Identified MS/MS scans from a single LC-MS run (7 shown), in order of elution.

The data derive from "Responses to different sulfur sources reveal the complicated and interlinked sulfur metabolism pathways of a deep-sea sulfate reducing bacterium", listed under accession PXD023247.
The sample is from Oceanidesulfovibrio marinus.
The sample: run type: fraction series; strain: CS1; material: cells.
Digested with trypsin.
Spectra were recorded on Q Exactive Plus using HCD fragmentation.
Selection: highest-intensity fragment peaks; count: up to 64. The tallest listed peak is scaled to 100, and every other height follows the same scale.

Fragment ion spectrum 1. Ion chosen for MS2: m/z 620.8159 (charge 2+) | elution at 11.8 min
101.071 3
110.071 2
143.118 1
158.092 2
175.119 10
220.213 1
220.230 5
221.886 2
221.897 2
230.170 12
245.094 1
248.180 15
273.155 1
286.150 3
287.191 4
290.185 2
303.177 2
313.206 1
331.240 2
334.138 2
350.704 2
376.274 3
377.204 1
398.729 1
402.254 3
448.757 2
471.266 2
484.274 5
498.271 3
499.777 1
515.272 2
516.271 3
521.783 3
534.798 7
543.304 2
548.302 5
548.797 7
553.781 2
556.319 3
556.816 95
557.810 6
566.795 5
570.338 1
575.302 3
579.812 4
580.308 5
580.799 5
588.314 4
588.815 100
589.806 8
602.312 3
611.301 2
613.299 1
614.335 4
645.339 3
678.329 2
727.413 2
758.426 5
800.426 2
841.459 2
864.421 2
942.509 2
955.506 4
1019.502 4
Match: (tmt)-M(ox)ATELM(ox)QR
Est. probability: 0.90
Competing matches: none close
PTMs: a TMT 6/10/11-plex tag on the N-terminus, oxidation on M1 and oxidation on M6
Chemical formula: C47[13C]4H90N13[15N]O17S2
Error: +1.5 ppm
Explained intensity: 36%
Protein match: Motility protein (DQK91_14700, A0A6P1ZEW8)
Organism: Oceanidesulfovibrio marinus
Residues whose order the peaks leave open: A2-E4, L5-M6
What each peak is:
101.071 3 imm. Q
110.071 2 unknown
143.118 1 unknown
158.092 2 y1-17
175.119 10 y1
220.213 1 unknown
220.230 5 unknown
221.886 2 unknown
221.897 2 unknown
230.170 12 whole tag
245.094 1 unknown
248.180 15 unknown
273.155 1 unknown
286.150 3 y2-17
287.191 4 unknown
290.185 2 unknown
303.177 2 y2
313.206 1 unknown
331.240 2 unknown
334.138 2 unknown
350.704 2 unknown
376.274 3 unknown
377.204 1 b1
398.729 1 unknown
402.254 3 unknown
448.757 2 unknown
471.266 2 unknown
484.274 5 unknown
498.271 3 unknown
499.777 1 unknown
515.272 2 unknown
516.271 3 unknown
521.783 3 unknown
534.798 7 unknown
543.304 2 unknown
548.302 5 unknown
548.797 7 unknown
553.781 2 unknown
556.319 3 unknown
556.816 95 unknown
557.810 6 unknown
566.795 5 unknown
570.338 1 unknown
575.302 3 unknown
579.812 4 unknown
580.308 5 unknown
580.799 5 unknown
588.314 4 unknown
588.815 100 parent-64^2
589.806 8 unknown
602.312 3 unknown
611.301 2 unknown
613.299 1 unknown
614.335 4 b4-64
645.339 3 unknown
678.329 2 b4
727.413 2 b5-64
758.426 5 unknown
800.426 2 y7-64
841.459 2 unknown
864.421 2 y7
942.509 2 unknown
955.506 4 unknown
1019.502 4 unknown

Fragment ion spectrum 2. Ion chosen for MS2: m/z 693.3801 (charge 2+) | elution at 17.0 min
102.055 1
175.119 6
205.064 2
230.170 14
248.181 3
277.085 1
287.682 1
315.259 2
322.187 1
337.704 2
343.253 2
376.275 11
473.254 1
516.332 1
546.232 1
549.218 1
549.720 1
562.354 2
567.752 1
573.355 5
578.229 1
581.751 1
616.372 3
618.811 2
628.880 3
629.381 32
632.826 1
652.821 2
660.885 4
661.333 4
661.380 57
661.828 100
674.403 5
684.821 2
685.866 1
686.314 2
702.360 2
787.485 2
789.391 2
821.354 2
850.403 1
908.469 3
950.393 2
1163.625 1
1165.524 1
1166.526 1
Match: (tmt)-LM(ox)M(ox)ASNTK(tmt)
Est. probability: 0.90
Competing matches: none close
PTMs: a TMT 6/10/11-plex tag on the N-terminus, oxidation on M2, oxidation on M3 and a TMT 6/10/11-plex tag on K8
Chemical formula: C52[13C]8H106N12[15N]2O18S2
Error: -0.3 ppm
Explained intensity: 30%
Protein match: C4-type zinc ribbon domain-containing protein (DQK91_07110, A0A6P1ZM74)
Organism: Oceanidesulfovibrio marinus
Residues whose order the peaks leave open: M2-T7
What each peak is:
102.055 1 unknown
175.119 6 unknown
205.064 2 unknown
230.170 14 whole tag
248.181 3 unknown
277.085 1 unknown
287.682 1 unknown
315.259 2 a1
322.187 1 unknown
337.704 2 unknown
343.253 2 b1
376.275 11 y1
473.254 1 unknown
516.332 1 unknown
546.232 1 unknown
549.218 1 unknown
549.720 1 unknown
562.354 2 unknown
567.752 1 unknown
573.355 5 y3-18
578.229 1 unknown
581.751 1 unknown
616.372 3 unknown
618.811 2 unknown
628.880 3 unknown
629.381 32 unknown
632.826 1 unknown
652.821 2 unknown
660.885 4 unknown
661.333 4 unknown
661.380 57 y4-17
661.828 100 unknown
674.403 5 unknown
684.821 2 unknown
685.866 1 unknown
686.314 2 unknown
702.360 2 unknown
787.485 2 unknown
789.391 2 unknown
821.354 2 unknown
850.403 1 unknown
908.469 3 unknown
950.393 2 unknown
1163.625 1 unknown
1165.524 1 unknown
1166.526 1 unknown

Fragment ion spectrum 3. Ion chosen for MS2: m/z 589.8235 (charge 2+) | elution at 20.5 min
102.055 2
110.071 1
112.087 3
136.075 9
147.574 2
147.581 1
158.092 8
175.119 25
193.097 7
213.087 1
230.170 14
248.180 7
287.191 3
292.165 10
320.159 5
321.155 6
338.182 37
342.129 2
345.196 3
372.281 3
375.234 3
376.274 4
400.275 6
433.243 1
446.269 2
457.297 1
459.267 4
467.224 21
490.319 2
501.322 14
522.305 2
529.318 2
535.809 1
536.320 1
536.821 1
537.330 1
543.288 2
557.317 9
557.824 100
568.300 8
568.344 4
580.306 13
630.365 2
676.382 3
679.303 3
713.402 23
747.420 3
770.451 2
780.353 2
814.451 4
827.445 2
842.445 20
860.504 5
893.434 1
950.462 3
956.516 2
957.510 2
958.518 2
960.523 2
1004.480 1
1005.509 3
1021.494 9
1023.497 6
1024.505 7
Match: (tmt)-DLATM(ox)NLR
Est. probability: 0.90
Competing matches: none close
PTMs: a TMT 6/10/11-plex tag on the N-terminus and oxidation on M5
Chemical formula: C46[13C]4H88N13[15N]O16S
Error: -0.3 ppm
Explained intensity: 43%
Residues whose order the peaks leave open: L2-A3, M5-L7
What each peak is:
102.055 2 unknown
110.071 1 unknown
112.087 3 imm. R-17
136.075 9 unknown
147.574 2 unknown
147.581 1 unknown
158.092 8 y1-17
175.119 25 y1
193.097 7 unknown
213.087 1 unknown
230.170 14 whole tag
248.180 7 unknown
287.191 3 unknown
292.165 10 unknown
320.159 5 unknown
321.155 6 unknown
338.182 37 unknown
342.129 2 unknown
345.196 3 b1
372.281 3 unknown
375.234 3 unknown
376.274 4 unknown
400.275 6 unknown
433.243 1 unknown
446.269 2 unknown
457.297 1 unknown
459.267 4 unknown
467.224 21 unknown
490.319 2 unknown
501.322 14 a3
522.305 2 unknown
529.318 2 b3
535.809 1 unknown
536.320 1 unknown
536.821 1 unknown
537.330 1 unknown
543.288 2 unknown
557.317 9 unknown
557.824 100 parent-64^2
568.300 8 unknown
568.344 4 unknown
580.306 13 unknown
630.365 2 b4
676.382 3 unknown
679.303 3 unknown
713.402 23 b5-64
747.420 3 unknown
770.451 2 y7-64
780.353 2 unknown
814.451 4 unknown
827.445 2 b6-64
842.445 20 unknown
860.504 5 unknown
893.434 1 unknown
950.462 3 unknown
956.516 2 unknown
957.510 2 unknown
958.518 2 unknown
960.523 2 unknown
1004.480 1 unknown
1005.509 3 unknown
1021.494 9 unknown
1023.497 6 unknown
1024.505 7 unknown

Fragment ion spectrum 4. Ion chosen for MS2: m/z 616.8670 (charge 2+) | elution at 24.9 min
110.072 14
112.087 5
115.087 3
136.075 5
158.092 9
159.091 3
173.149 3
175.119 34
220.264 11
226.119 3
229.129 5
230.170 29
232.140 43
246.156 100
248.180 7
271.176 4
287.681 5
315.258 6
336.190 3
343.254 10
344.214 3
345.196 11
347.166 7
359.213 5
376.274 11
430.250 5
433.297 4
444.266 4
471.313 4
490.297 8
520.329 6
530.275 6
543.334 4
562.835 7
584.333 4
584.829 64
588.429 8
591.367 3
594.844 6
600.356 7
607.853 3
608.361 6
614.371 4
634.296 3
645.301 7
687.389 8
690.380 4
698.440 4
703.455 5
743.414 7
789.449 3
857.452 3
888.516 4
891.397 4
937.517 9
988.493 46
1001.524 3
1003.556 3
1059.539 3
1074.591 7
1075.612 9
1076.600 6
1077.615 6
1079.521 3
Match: (tmt)-NADDVLK(tmt)
Est. probability: 0.90
Competing matches: none close
PTMs: a TMT 6/10/11-plex tag on the N-terminus and a TMT 6/10/11-plex tag on K7
Chemical formula: C48[13C]8H95N11[15N]2O17
Error: +1.3 ppm
Explained intensity: 12%
Protein match: Glutamine synthetase (DQK91_03950, A0A6P1ZJN8)
Organism: Oceanidesulfovibrio marinus
Residues whose order the peaks leave open: A2-D3, V5-L6
What each peak is:
110.072 14 unknown
112.087 5 unknown
115.087 3 unknown
136.075 5 unknown
158.092 9 unknown
159.091 3 unknown
173.149 3 unknown
175.119 34 unknown
220.264 11 unknown
226.119 3 unknown
229.129 5 unknown
230.170 29 whole tag
232.140 43 unknown
246.156 100 unknown
248.180 7 unknown
271.176 4 unknown
287.681 5 unknown
315.258 6 unknown
336.190 3 unknown
343.254 10 unknown
344.214 3 b1
345.196 11 unknown
347.166 7 unknown
359.213 5 unknown
376.274 11 y1
430.250 5 unknown
433.297 4 unknown
444.266 4 unknown
471.313 4 unknown
490.297 8 unknown
520.329 6 unknown
530.275 6 b3
543.334 4 unknown
562.835 7 unknown
584.333 4 unknown
584.829 64 unknown
588.429 8 y3
591.367 3 unknown
594.844 6 unknown
600.356 7 unknown
607.853 3 parent-18^2
608.361 6 unknown
614.371 4 unknown
634.296 3 unknown
645.301 7 b4
687.389 8 unknown
690.380 4 unknown
698.440 4 unknown
703.455 5 y4
743.414 7 unknown
789.449 3 unknown
857.452 3 b6
888.516 4 unknown
891.397 4 unknown
937.517 9 unknown
988.493 46 unknown
1001.524 3 unknown
1003.556 3 unknown
1059.539 3 unknown
1074.591 7 unknown
1075.612 9 unknown
1076.600 6 unknown
1077.615 6 unknown
1079.521 3 unknown
Likely also present: (tmt)-IQESWDAR [z=2] - y1 175.12, y2 246.16, b2 471.31, b3 600.36, y5 634.30, b4 687.39, y7 891.40, b6 988.49

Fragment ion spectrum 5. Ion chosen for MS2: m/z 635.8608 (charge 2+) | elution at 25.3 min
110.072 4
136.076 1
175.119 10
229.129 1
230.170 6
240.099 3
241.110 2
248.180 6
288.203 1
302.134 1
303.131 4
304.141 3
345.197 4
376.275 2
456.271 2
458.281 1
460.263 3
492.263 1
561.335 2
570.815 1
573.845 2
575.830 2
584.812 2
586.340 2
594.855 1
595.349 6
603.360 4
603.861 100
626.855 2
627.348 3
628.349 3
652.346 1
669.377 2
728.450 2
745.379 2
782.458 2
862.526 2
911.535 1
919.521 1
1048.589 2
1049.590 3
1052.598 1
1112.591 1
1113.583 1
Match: (tmt)-DLQM(ox)IHLR
Est. probability: 0.90
Competing matches: none close
PTMs: a TMT 6/10/11-plex tag on the N-terminus and oxidation on M4
Chemical formula: C52[13C]4H96N15[15N]O15S
Error: +0.3 ppm
Explained intensity: 68%
Protein match: NADH-quinone oxidoreductase subunit C (DQK91_08935, A0A6P1ZKU9)
Organism: Oceanidesulfovibrio marinus
Residues whose order the peaks leave open: M4-H6
What each peak is:
110.072 4 imm. H
136.076 1 unknown
175.119 10 y1
229.129 1 unknown
230.170 6 whole tag
240.099 3 unknown
241.110 2 unknown
248.180 6 unknown
288.203 1 y2
302.134 1 unknown
303.131 4 unknown
304.141 3 unknown
345.197 4 b1
376.275 2 unknown
456.271 2 unknown
458.281 1 b2
460.263 3 unknown
492.263 1 b6^2
561.335 2 unknown
570.815 1 unknown
573.845 2 unknown
575.830 2 unknown
584.812 2 unknown
586.340 2 b3
594.855 1 unknown
595.349 6 unknown
603.360 4 unknown
603.861 100 parent-64^2
626.855 2 parent-18^2
627.348 3 parent-17^2
628.349 3 unknown
652.346 1 unknown
669.377 2 b4-64
728.450 2 unknown
745.379 2 unknown
782.458 2 b5-64
862.526 2 y7-64
911.535 1 unknown
919.521 1 b6-64
1048.589 2 unknown
1049.590 3 unknown
1052.598 1 unknown
1112.591 1 unknown
1113.583 1 unknown

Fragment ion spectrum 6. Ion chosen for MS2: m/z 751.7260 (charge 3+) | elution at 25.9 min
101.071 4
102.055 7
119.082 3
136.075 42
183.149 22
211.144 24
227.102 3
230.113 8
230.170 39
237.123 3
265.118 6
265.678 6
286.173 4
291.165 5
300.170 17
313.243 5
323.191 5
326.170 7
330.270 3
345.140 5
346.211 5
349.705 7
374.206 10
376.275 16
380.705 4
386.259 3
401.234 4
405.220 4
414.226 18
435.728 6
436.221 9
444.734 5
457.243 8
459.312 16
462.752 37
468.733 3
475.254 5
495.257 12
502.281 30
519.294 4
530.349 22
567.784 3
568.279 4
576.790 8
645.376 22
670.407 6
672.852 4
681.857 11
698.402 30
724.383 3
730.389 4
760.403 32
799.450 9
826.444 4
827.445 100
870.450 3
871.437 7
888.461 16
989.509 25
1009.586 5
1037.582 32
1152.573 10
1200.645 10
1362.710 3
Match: (tmt)-GNTPVEPLYTQDDAM(ox)K(tmt)
Est. probability: 0.90
Competing matches: none close
PTMs: a TMT 6/10/11-plex tag on the N-terminus, oxidation on M15 and a TMT 6/10/11-plex tag on K16
Chemical formula: C92[13C]8H159N21[15N]2O33S
Error: +7.2 ppm
Explained intensity: 64%
Protein match: MBL fold metallo-hydrolase (DQK91_08175, A0A6P1ZHB3)
Organism: Oceanidesulfovibrio marinus
Residues whose order the peaks leave open: G1-N2, P4-V5, P7-L8, T10-M15
What each peak is:
101.071 4 imm. Q
102.055 7 imm. E
119.082 3 unknown
136.075 42 imm. Y
183.149 22 unknown
211.144 24 unknown
227.102 3 unknown
230.113 8 unknown
230.170 39 whole tag
237.123 3 unknown
265.118 6 unknown
265.678 6 unknown
286.173 4 unknown
291.165 5 unknown
300.170 17 unknown
313.243 5 unknown
323.191 5 unknown
326.170 7 int PVE
330.270 3 unknown
345.140 5 int TQD
346.211 5 unknown
349.705 7 unknown
374.206 10 int PLY
376.275 16 y1
380.705 4 unknown
386.259 3 unknown
401.234 4 b2
405.220 4 unknown
414.226 18 unknown
435.728 6 unknown
436.221 9 unknown
444.734 5 unknown
457.243 8 unknown
459.312 16 y2-64
462.752 37 unknown
468.733 3 unknown
475.254 5 int PLYT
495.257 12 unknown
502.281 30 b3
519.294 4 unknown
530.349 22 y3-64
567.784 3 unknown
568.279 4 unknown
576.790 8 unknown
645.376 22 y4-64
670.407 6 a5
672.852 4 unknown
681.857 11 unknown
698.402 30 b5
724.383 3 unknown
730.389 4 parent-64^3
760.403 32 y5-64
799.450 9 a6
826.444 4 unknown
827.445 100 b6
870.450 3 unknown
871.437 7 unknown
888.461 16 y6-64
989.509 25 y7-64
1009.586 5 a8
1037.582 32 b8
1152.573 10 y8-64
1200.645 10 b9
1362.710 3 y10-64

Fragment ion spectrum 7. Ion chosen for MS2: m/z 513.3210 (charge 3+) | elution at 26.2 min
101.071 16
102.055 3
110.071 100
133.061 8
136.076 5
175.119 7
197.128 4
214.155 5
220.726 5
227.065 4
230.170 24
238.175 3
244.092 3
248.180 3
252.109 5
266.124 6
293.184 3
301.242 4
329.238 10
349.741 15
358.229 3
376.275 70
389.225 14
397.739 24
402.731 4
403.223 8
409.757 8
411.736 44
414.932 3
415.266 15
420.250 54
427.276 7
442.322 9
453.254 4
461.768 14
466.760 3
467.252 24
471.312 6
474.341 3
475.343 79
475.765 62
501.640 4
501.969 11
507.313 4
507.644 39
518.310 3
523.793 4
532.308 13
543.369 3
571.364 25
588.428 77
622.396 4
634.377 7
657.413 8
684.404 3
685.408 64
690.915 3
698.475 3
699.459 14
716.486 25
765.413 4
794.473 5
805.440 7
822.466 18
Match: (tmt)-VLENHQLVK(tmt)
Est. probability: 0.99
Competing matches: none close
PTMs: a TMT 6/10/11-plex tag on the N-terminus and a TMT 6/10/11-plex tag on K9
Chemical formula: C64[13C]8H122N16[15N]2O18
Error: +1.2 ppm
Explained intensity: 76%
Protein match: Large ribosomal subunit protein bL17 (rplQ, A0ABX6NBQ7)
Organism: Oceanidesulfovibrio marinus
Residues whose order the peaks leave open: none
What each peak is:
101.071 16 imm. Q
102.055 3 imm. E
110.071 100 imm. H
133.061 8 unknown
136.076 5 unknown
175.119 7 unknown
197.128 4 unknown
214.155 5 unknown
220.726 5 unknown
227.065 4 unknown
230.170 24 whole tag
238.175 3 y2^2
244.092 3 int EN
248.180 3 unknown
252.109 5 int NH
266.124 6 int HQ
293.184 3 unknown
301.242 4 a1
329.238 10 b1
349.741 15 unknown
358.229 3 unknown
376.275 70 y1
389.225 14 unknown
397.739 24 unknown
402.731 4 b5-18^2
403.223 8 b5-17^2
409.757 8 unknown
411.736 44 b5^2
414.932 3 unknown
415.266 15 unknown
420.250 54 unknown
427.276 7 y5^2
442.322 9 b2
453.254 4 unknown
461.768 14 unknown
466.760 3 b6-18^2
467.252 24 b6-17^2
471.312 6 unknown
474.341 3 unknown
475.343 79 y2
475.765 62 b6^2
501.640 4 unknown
501.969 11 unknown
507.313 4 parent-18^3
507.644 39 parent-17^3
518.310 3 unknown
523.793 4 b7-17^2
532.308 13 b7^2
543.369 3 a3
571.364 25 b3
588.428 77 y3
622.396 4 unknown
634.377 7 unknown
657.413 8 a4
684.404 3 unknown
685.408 64 b4
690.915 3 unknown
698.475 3 y4-18
699.459 14 y4-17
716.486 25 y4
765.413 4 unknown
794.473 5 a5
805.440 7 b5-17
822.466 18 b5